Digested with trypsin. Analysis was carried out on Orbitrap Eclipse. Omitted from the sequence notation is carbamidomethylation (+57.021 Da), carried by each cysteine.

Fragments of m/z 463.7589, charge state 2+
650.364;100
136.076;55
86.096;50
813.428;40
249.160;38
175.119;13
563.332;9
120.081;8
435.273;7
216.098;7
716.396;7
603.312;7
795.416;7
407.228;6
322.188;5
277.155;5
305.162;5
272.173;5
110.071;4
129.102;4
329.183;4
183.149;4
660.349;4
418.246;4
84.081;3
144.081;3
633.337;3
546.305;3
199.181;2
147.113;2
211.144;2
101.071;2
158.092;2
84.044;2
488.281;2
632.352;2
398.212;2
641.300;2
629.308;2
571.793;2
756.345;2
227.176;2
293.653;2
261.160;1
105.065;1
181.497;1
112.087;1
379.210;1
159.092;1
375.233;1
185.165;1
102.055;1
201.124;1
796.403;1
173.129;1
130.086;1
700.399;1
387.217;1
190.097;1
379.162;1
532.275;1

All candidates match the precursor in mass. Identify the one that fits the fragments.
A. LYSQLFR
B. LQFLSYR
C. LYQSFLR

It is A, LYSQLFR.

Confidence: very high, 99%
Peak identities: y5 (650.364) | imm. Y (136.076) | imm. L/I (86.096) | y6 (813.428) | a2 (249.160) | y1 (175.119) | y4 (563.332) | imm. F (120.081) | y3 (435.273) | int(SQ) (216.098) | y6-H2O (795.416) | y2 (322.188) | b2 (277.155) | y2-NH3 (305.162) | int(SQL) (329.183) | y3-NH3 (418.246) | y5-NH3 (633.337) | y4-NH3 (546.305) | imm. Q (101.071) | y1-NH3 (158.092) | imm. Q-NH3 (84.044) | y5-H2O (632.352) | y6-H2O²⁺ (398.212) | int(LF) (261.160) | imm. R-NH3 (112.087) | y6-NH3 (796.403) | int(YSQ) (379.162)